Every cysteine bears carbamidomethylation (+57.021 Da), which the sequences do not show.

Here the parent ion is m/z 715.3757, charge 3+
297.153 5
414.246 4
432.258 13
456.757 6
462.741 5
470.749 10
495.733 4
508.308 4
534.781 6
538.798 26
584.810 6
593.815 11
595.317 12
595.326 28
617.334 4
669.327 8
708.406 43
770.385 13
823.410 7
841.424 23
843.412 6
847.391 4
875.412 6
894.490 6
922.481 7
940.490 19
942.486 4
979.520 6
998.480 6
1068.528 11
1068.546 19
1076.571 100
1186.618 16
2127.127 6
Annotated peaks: 432.258 (y4+); 595.317 (y5+); 708.406 (y6+); 979.520 (y9+); 1076.571 (y10+); 538.798 (y10++); 770.385 (b6+); 841.424 (b7+); 940.490 (b8+); 470.749 (b8++); 1068.546 (b9+); 534.781 (b9++); 669.327 (b12++); 414.246 (y4-H2O+); 1186.618 (y11-H2O+); 593.815 (y11-H2O++); 823.410 (b7-H2O+); 922.481 (b8-H2O+)
Best candidate: EYIHINAVQPN[Deamidated]GVLYGVTR (probable)
Modifications: deamidation on N11
Calculated mass: 2143.1062 Da
Error: -0.4 ppm
Explained intensity: 75%

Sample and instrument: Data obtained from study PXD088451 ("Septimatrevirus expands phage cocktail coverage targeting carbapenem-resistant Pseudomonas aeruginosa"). The digest was prepared with trypsin. Measurements were performed with timsTOF HT as the instrument.